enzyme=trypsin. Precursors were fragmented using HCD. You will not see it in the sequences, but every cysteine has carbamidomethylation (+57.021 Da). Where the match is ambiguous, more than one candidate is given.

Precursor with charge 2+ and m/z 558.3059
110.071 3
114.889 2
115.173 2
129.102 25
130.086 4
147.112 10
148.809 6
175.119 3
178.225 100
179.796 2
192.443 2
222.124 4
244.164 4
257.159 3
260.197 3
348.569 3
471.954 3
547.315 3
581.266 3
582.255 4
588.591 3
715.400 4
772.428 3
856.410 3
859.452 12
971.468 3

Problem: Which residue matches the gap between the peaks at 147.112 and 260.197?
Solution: Observed 113.085, residue mass 113.084, matched to leucine or isoleucine (L/I).

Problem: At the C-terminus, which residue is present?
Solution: Lysine [K].

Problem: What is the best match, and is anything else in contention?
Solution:
- KQSGPASAEIK | 0.99

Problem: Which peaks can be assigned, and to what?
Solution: 129.102 y1-H2O | 859.452 y9 | 147.112 y1 | 130.086 y1-NH3 | 715.400 y7 | 856.410 b9 | 772.428 y8 | 547.315 y5 | 260.197 y2 | 257.159 b2